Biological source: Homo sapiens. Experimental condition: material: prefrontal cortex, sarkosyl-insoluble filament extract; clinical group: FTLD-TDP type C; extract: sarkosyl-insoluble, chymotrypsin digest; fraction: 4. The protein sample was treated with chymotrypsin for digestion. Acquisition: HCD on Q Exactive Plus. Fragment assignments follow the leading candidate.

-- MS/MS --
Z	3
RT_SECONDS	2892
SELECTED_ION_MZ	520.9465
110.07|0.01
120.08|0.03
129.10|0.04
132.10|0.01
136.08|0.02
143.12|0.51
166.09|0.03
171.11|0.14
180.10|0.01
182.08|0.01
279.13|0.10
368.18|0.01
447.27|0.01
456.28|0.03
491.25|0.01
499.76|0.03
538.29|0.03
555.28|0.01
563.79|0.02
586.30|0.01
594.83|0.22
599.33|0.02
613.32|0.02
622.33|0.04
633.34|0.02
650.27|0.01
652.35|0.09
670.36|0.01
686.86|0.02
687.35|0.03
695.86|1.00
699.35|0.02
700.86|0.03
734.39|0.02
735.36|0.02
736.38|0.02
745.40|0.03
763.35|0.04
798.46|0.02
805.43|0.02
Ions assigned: 695.86 y12^2, 143.12 a2, 594.83 y10^2, 171.11 b2, 652.35 y11^2, 745.40 y13^2, 538.29 y9^2, 687.35 y12-NH3^2, 120.08 immonium F, 166.09 y1, 686.86 y12-H2O^2, 734.39 y6, 805.43 y7
Suggested sequence: AVSDLNRAGQRQVF, 0.99
Formula: C66H109N23O21
Precursor mass error: +0.5 ppm
Share of listed intensity explained: 78%
Backbone bonds with an ion: 8 of 13
Protein match: Pyruvate carboxylase, mitochondrial (PC, P11498)
Protein positions: 1064-1077